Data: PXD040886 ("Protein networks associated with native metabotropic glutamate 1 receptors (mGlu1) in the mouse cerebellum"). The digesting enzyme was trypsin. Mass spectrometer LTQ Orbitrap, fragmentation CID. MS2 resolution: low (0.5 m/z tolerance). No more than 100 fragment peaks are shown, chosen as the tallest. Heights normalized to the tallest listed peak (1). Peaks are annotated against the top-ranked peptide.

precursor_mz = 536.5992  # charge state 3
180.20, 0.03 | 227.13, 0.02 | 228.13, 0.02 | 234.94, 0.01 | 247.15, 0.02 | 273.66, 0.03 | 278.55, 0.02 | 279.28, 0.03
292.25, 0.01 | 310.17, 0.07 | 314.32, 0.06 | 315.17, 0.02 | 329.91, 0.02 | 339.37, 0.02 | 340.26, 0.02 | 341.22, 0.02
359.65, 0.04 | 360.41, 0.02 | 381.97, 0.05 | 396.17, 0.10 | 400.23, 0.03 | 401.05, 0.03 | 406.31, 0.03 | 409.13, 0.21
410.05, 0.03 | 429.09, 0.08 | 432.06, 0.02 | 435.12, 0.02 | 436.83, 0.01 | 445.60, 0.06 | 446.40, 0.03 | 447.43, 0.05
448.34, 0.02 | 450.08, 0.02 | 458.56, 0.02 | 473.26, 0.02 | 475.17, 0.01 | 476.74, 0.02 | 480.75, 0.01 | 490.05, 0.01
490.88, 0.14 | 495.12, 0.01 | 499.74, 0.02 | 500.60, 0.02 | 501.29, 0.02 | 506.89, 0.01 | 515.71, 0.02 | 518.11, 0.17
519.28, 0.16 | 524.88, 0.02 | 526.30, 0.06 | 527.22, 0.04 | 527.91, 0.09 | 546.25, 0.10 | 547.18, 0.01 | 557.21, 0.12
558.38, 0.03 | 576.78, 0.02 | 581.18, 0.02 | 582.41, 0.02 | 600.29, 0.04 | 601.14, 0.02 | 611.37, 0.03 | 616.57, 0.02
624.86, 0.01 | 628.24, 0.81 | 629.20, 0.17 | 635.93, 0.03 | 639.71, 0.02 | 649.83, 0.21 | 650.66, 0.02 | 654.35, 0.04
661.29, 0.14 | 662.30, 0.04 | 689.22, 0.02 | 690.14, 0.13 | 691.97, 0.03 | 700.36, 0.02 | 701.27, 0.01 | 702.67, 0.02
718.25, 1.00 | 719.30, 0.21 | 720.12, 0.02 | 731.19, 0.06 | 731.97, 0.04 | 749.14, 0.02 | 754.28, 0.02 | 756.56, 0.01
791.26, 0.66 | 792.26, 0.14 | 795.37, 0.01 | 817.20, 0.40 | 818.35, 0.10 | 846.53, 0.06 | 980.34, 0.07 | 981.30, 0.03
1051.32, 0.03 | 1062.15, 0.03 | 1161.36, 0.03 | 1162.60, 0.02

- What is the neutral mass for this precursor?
  1606.776 Da, i.e. (m/z − 1.00728) × 3.

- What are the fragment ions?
  * 310.17 = y2+ +YK
* 546.25 = y4+ +VH
* 661.29 = y5+ +D
* 718.25 = y6+ +G
* 359.65 = y6++
* 817.20 = y7+ +V
* 409.13 = y7++
* 980.34 = y8+ +Y
* 490.88 = y8++
* 526.30 = y9++ +A
* 429.09 = b4+
* 557.21 = b5+ +Q
* 628.24 = b6+ +A
* 791.26 = b7+ +Y
* 396.17 = b7++
* 445.60 = b8++ +V
* 649.83 = b12++
* 600.29 = a6+
* 547.18 = y4+ 13C
* 558.38 = b5+ 13C
* 629.20 = b6+ 13C
* 662.30 = y5+ 13C
* 719.30 = y6+ 13C
* 792.26 = b7+ 13C
* 818.35 = y7+ 13C
* 981.30 = y8+ 13C

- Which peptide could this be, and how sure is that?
  M(+15.99)T(-18.01)VVQAYVGDVHYK - good, 90%